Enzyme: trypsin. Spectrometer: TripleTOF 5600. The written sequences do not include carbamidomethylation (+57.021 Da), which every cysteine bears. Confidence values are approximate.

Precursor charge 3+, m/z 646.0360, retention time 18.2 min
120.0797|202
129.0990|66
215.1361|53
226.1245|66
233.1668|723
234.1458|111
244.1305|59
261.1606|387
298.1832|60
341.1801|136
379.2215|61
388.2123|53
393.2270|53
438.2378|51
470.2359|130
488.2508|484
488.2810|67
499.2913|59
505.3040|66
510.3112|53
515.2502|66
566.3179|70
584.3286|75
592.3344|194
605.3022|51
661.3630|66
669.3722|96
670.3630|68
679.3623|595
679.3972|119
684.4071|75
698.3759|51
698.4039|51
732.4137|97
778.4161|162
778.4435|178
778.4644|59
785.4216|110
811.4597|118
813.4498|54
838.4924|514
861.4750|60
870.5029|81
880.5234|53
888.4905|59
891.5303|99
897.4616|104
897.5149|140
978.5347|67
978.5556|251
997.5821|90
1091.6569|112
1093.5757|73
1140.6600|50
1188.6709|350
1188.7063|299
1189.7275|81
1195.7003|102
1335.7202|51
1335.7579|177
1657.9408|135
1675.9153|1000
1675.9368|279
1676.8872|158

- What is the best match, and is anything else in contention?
  FIPDKFPISLVSSVATSK
Confidence: 0.99

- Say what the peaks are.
  m/z 120.0797: F immonium
m/z 233.1668: a2
m/z 234.1458: y2
m/z 244.1305: int DK
m/z 261.1606: b2
m/z 388.2123: y4-H2O
m/z 488.2508: int PDKF
m/z 488.2810: y5-NH3
m/z 505.3040: y5
m/z 592.3344: y6
m/z 661.3630: y7-H2O
m/z 679.3623: y7
m/z 732.4137: y14++
m/z 778.4435: y8
m/z 891.5303: y9
m/z 978.5556: y10
m/z 1091.6569: y11
m/z 1140.6600: b10-H2O
m/z 1188.6709: y12
m/z 1335.7579: y13
m/z 1657.9408: y16-H2O
m/z 1675.9368: y16

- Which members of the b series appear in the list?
  b2.